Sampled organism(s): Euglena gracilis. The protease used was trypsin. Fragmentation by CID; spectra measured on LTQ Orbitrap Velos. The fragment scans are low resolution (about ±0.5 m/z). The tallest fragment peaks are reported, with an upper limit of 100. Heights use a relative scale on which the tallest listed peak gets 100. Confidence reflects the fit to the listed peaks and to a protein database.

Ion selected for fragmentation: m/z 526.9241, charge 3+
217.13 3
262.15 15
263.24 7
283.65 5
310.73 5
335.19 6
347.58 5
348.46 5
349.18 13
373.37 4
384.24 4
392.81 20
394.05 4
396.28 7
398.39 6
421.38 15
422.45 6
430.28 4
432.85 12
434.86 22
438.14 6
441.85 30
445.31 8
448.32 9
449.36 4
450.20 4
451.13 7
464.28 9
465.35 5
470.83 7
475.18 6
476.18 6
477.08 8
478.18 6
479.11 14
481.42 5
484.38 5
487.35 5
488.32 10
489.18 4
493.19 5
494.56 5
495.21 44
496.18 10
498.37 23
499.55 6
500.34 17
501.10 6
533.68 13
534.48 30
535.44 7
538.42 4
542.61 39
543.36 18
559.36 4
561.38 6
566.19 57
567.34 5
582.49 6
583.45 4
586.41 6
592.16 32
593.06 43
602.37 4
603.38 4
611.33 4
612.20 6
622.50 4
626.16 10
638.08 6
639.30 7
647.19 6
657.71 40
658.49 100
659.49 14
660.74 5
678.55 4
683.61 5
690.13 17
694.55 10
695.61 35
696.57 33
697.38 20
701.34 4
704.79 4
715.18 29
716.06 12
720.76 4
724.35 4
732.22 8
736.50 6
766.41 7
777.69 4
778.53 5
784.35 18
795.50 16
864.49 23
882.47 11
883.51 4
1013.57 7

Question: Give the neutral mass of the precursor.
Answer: That works out to 1577.750 Da: (m/z − 1.00728) × 3.

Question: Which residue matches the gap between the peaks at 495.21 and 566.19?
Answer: The spacing comes out at 70.98. That corresponds to alanine (A), residue mass 71.04.

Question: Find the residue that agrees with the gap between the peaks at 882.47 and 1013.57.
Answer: Gap 131.10: methionine (M), residue mass 131.04.

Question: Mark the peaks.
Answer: 335.19 y2; 495.21 y3; 566.19 y4; 784.35 y6; 392.81 y6++; 470.83 y8++; 795.50 b9; 882.47 b10; 441.85 b10++; 1013.57 b11; 542.61 b12++; 864.49 b10-H2O; 432.85 b10-H2O++; 349.18 y5++ or b8++; 498.37 a6 or b11-H2O++; 496.18 y3 iso1; 567.34 y4 iso1

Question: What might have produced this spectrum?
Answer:
1) IGANGILGVSMAC[Carbamidomethyl]C[Carbamidomethyl]R 99%

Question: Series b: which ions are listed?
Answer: b9, b10, b11 and b12.

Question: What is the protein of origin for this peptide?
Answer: phosphopyruvate hydratase (eno29, Q9LEK6), residues 159 to 173.